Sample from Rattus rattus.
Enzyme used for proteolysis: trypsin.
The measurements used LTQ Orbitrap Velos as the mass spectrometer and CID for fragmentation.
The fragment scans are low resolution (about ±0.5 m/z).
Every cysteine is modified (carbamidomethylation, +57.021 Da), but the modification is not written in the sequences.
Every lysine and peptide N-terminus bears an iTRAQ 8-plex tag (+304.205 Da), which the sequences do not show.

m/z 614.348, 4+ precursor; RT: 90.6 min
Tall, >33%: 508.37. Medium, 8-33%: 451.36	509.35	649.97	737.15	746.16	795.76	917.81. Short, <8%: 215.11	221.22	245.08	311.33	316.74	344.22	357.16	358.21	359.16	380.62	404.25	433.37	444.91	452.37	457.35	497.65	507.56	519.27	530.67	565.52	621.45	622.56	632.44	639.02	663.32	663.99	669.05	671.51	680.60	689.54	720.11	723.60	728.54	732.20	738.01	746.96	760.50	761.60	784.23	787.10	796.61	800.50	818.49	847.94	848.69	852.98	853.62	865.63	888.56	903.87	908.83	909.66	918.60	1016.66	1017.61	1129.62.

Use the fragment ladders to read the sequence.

In neutral form, the 4+ precursor at m/z 614.348 has a mass of 2453.363 Da.

y ladder from the C-terminus, baseline water + proton = 19.018:
y1 451.36: +432.34 = K(+304.21)
y2 508.37: +57.01 = G
y3 621.45: +113.08 = L/I
Subtract the last y ion from the whole peptide (MH+): 1832.92 = a gap of unknown composition

With a proton (1.007) as the starting point, the b ladder from the N-terminus reads:
b1 404.25: +403.24 = V with the terminal +304.21
b2 519.27: +115.02 = D
b3 632.44: +113.17 = L/I
b4 760.50: +128.06 = Q
b5 888.56: +128.06 = Q
b6 1016.66: +128.10 = Q
b7 1129.62: +112.96 = L/I

b 1129.62 plus y 621.45 differs from the neutral mass plus two protons by 704.31 = a gap of unknown composition

These singly charged ions give only part of the sequence: VDLQQQL{704.31}LGK. L = Leu or Ile.

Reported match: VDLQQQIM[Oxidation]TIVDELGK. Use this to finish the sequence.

704.31: M[Oxidation]TIVDE, 704.305 by calculation
The peptide's calculated mass is 2453.366 Da.

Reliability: very high, 99%
What each peak is:
ion	m/z
y3 2+	311.33
b1	404.25
y1	451.36
y1 13C	452.37
y2	508.37
y2 13C	509.35
b2	519.27
y3	621.45
y3 13C	622.56
b3	632.44
b8 2+	639.02
y9 2+	663.32
b9 2+	689.54
y10 2+	720.11
b10-H2O 2+	737.15
b10 2+	746.16
b4	760.50
b4 13C	761.60
b11 2+	795.76
y12 2+	847.94
b12 2+	852.98
b5	888.56
b13 2+	917.81
b6	1016.66
b6 13C	1017.61
b7	1129.62